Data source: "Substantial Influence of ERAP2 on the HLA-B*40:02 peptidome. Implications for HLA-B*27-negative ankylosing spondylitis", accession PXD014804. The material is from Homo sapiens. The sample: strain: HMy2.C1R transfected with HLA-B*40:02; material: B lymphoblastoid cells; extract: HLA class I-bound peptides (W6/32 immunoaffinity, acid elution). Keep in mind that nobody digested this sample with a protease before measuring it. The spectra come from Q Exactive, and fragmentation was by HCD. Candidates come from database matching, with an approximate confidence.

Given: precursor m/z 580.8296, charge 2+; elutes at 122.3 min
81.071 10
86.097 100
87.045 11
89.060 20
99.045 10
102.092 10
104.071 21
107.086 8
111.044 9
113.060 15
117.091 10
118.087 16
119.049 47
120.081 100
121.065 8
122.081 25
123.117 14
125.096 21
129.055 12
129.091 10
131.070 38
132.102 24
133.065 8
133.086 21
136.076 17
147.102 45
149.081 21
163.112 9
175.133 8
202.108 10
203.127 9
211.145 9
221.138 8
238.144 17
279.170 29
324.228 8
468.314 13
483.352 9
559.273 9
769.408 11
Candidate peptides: {"TETNLPLLFL": "fairly confident"}
Modifications: none
Molecular formula: C55H89N11O16
Matched intensity: 35%
Cleavages seen: 4 of 9
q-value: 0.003
From protein: Glycerol-3-phosphate acyltransferase 1, mitochondrial (GPAM, Q9HCL2)
Neutral mass: 1159.645 Da
Order not shown by the fragments: T1-L5, P6-L7
Annotation: L/I immonium (86.10) | F immonium (120.08) | y1 (132.10) | y2 (279.17) | internal-LPL (324.23) | b5 (559.27) | b7 (769.41)